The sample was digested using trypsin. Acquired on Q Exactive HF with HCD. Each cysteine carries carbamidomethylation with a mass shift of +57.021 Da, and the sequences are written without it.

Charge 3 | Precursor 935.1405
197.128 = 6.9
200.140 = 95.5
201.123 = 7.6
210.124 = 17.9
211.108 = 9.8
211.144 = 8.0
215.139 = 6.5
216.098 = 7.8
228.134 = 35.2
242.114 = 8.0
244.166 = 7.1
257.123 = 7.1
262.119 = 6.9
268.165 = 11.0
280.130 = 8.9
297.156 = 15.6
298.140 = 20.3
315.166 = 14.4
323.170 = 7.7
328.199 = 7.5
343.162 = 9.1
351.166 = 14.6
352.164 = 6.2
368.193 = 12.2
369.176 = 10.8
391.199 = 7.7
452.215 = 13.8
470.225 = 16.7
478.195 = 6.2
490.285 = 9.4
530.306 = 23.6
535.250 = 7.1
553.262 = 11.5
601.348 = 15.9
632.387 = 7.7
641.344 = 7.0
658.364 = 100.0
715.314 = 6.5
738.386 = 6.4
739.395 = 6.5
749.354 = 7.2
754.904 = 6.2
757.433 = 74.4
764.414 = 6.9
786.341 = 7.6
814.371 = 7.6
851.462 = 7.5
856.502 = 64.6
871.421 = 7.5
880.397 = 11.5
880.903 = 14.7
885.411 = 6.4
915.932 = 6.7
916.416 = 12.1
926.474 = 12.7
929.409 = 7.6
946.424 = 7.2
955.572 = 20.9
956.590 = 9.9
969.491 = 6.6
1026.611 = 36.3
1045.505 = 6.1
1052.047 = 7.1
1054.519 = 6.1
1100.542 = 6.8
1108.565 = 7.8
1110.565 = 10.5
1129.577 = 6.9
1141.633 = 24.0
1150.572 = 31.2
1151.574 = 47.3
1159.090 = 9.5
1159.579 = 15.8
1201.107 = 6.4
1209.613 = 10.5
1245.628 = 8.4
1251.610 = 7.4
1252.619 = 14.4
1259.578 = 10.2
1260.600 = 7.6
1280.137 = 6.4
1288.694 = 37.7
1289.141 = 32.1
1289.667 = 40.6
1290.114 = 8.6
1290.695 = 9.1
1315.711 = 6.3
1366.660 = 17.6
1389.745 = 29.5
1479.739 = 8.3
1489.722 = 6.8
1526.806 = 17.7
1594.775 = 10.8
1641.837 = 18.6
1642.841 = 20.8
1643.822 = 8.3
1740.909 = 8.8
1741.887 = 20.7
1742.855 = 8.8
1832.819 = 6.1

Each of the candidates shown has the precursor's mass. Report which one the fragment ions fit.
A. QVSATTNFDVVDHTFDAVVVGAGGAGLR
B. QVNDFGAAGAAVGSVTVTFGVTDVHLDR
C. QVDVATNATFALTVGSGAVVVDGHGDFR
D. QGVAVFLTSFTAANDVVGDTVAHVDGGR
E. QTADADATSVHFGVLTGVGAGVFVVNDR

Candidate A, QVSATTNFDVVDHTFDAVVVGAGGAGLR.

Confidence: 0.99
Peak labels: [(200.140, "a2"), (210.124, "b2-H2O"), (211.108, "b2-NH3"), (216.098, "internal TN"), (228.134, "b2"), (257.123, "internal AGGA"), (262.119, "internal NF"), (297.156, "b3-H2O"), (298.140, "b3-NH3"), (315.166, "b3"), (328.199, "y3-NH3"), (352.164, "internal VDH"), (368.193, "b4-H2O"), (369.176, "b4-NH3"), (470.225, "b5-NH3"), (478.195, "internal TNFD"), (530.306, "y6"), (601.348, "y7"), (641.344, "y8-NH3"), (658.364, "y8"), (749.354, "b14-H2O^2"), (754.904, "y16-H2O^2"), (757.433, "y9"), (856.502, "y10"), (880.397, "b16-H2O^2"), (880.903, "b16-NH3^2"), (915.932, "b17-H2O^2"), (916.416, "b17-NH3^2"), (946.424, "b9-H2O"), (955.572, "y11"), (969.491, "y20-NH3^2"), (1026.611, "y12"), (1045.505, "b10-H2O"), (1108.565, "y22^2"), (1141.633, "y13"), (1150.572, "y23-NH3^2"), (1159.090, "y23^2"), (1201.107, "y24-NH3^2"), (1209.613, "y24^2"), (1259.578, "b12-H2O"), (1280.137, "y26-NH3^2"), (1288.694, "y14"), (1389.745, "y15"), (1526.806, "y16"), (1641.837, "y17"), (1642.841, "y17 M+1"), (1740.909, "y18")]